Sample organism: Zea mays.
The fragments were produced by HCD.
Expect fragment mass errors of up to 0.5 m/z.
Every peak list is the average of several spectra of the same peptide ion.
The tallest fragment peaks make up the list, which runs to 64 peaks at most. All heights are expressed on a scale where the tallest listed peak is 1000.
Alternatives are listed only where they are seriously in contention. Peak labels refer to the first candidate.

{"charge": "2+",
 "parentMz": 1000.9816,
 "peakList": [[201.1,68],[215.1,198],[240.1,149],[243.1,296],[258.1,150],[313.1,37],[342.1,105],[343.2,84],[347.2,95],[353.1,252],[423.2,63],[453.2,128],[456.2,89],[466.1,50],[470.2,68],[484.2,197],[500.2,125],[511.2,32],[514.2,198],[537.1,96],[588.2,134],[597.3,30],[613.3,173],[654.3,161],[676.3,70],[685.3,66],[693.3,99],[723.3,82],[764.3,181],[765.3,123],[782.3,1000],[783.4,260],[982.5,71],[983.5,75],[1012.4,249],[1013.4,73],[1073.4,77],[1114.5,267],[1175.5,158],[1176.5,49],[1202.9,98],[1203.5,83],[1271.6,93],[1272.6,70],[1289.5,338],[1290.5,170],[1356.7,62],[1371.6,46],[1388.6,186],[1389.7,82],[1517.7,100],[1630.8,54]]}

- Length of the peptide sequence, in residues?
  Residue count: 18.

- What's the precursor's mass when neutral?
  Using (m/z − 1.00728) × 2, the mass is 1999.949 Da.

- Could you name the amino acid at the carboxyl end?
  Alanine (A).

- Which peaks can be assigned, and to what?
  m/z 514.2: y5
m/z 685.3: y7
m/z 782.3: y8
m/z 1012.4: y10
m/z 1175.5: y11
m/z 588.2: y11(2+)
m/z 1289.5: y12
m/z 1388.6: y13
m/z 1517.7: y14
m/z 1630.8: y15
m/z 243.1: b2
m/z 484.2: b4
m/z 613.3: b5
m/z 764.3: y8-H2O
m/z 1271.6: y12-H2O
m/z 1371.6: y13-NH3
m/z 353.1: b3-H2O
m/z 466.1: b4-H2O
m/z 1073.4: b9-NH3
m/z 1356.7: b12-NH3
m/z 215.1: a2
m/z 456.2: a4 or y9(2+)
m/z 783.4: y8 iso1
m/z 1013.4: y10 iso1
m/z 1176.5: y11 iso1
m/z 1290.5: y12 iso1
m/z 1389.7: y13 iso1

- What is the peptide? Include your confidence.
  - IEQLEVNYTEPGNHSLSA [confident]

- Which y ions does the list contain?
  y5, y7, y8, y10, y11, y12, y13, y14 and y15.